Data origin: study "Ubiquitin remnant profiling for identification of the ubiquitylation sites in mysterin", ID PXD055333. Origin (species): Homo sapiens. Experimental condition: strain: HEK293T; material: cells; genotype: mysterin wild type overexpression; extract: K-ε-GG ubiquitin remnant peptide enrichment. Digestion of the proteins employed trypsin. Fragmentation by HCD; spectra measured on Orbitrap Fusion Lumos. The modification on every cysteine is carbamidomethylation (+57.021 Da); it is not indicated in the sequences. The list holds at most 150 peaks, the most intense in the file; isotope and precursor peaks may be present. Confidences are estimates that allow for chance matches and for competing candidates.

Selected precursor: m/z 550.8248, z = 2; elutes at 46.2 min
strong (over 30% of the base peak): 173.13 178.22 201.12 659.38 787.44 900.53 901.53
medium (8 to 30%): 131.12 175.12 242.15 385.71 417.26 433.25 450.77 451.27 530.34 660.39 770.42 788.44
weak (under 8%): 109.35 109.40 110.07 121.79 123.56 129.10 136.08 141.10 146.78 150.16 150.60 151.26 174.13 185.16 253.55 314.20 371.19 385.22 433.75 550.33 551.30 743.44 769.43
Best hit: TVLQEIK(+114.04)R
How sure: 99%
Other candidates: nothing close
Molecular formula: C47H85N15O15; Error: +0.1 ppm; Matched intensity: 82%; Bonds covered: 6 of 7; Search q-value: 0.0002; Organism: Homo sapiens
Interpreted peaks: 173.13 is a2, 174.13 is a2 iso1, 175.12 is y1, 201.12 is b2, 242.15 is LQ internal, 314.20 is b3, 371.19 is LQE internal, 385.22 is y5-H2O++, 385.71 is y5-NH3++, 417.26 is y2, 450.77 is y6++, 451.27 is y6++ iso1, 530.34 is y3, 659.38 is y4, 660.39 is y4 iso1, 769.43 is y5-H2O, 770.42 is y5-NH3, 787.44 is y5, 788.44 is y5 iso1, 900.53 is y6, 901.53 is y6 iso1